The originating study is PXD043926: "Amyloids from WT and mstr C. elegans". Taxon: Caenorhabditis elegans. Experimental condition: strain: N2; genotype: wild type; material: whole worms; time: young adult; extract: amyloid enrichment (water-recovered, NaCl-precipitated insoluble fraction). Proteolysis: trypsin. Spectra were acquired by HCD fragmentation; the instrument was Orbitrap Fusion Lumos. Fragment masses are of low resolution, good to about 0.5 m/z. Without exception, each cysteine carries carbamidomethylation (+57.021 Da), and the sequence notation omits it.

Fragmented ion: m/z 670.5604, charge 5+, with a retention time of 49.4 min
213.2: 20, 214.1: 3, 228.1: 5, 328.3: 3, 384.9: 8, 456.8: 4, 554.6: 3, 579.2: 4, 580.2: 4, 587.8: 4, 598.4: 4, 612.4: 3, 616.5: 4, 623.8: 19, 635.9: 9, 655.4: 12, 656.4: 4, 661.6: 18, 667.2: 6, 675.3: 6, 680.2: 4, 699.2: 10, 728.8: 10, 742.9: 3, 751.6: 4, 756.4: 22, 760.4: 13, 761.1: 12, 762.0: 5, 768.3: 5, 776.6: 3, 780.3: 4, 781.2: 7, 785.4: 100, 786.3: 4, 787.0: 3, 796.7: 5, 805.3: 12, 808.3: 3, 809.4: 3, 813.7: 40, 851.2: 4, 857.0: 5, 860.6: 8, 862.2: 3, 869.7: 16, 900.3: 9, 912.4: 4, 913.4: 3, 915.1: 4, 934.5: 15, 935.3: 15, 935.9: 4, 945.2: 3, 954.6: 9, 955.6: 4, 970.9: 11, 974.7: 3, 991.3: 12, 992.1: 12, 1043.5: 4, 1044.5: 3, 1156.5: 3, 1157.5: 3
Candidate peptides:
#1 VLVQNVKDLDMLLMQSYKYIGEIGHGVSAK, very strong
Mods: none
Error: +1.0 ppm
Explained intensity: 21%
Backbone bonds with an ion: 8 of 29
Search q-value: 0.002
Protein match: 60S ribosomal protein L32 (rpl-32, Q22716)
Peak identities:
b2: 213.2
y6: 598.4
y17 3+: 623.8
y7: 655.4
y7 M+1: 656.4
y15 2+: 805.3
y17 2+: 934.5
y10: 954.6
y10 M+1: 955.6
y26 3+: 970.9
y18 2+: 991.3